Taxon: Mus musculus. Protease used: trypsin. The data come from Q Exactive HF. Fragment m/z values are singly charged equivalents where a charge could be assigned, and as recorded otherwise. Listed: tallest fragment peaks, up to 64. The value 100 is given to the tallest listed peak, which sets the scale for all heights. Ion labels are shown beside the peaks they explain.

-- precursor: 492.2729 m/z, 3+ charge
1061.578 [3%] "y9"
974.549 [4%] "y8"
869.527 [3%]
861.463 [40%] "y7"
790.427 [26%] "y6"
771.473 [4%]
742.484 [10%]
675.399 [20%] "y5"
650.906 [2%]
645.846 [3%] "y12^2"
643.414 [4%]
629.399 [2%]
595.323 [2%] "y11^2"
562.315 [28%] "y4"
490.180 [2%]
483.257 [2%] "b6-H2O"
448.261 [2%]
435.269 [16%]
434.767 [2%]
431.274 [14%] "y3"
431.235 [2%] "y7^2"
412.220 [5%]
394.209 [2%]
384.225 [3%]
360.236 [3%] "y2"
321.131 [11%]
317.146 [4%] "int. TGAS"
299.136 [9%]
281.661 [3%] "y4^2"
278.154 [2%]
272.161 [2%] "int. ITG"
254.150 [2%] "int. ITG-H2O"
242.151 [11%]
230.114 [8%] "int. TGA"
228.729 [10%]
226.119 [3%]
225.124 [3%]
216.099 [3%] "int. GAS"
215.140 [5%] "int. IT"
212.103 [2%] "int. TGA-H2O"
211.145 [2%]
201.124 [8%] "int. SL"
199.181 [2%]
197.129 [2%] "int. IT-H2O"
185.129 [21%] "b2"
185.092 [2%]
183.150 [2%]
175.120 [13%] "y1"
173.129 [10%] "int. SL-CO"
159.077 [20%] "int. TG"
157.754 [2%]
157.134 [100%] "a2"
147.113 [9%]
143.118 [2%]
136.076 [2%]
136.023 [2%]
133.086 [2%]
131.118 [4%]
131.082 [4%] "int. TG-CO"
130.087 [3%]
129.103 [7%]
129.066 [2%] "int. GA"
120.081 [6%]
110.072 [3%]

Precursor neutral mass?
Evaluating 3 × (m/z − 1.00728) gives 1473.797 Da.

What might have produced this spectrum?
{"AITGASLADIMAK[Carbamidomethyl]R": "90%"}

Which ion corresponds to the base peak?
m/z 157.134 represents a2, namely the first 2 residues (AI), charge 1+, minus CO.

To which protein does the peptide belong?
Large ribosomal subunit protein eL24 (Rpl24, Q8BP67), residues 81 to 94.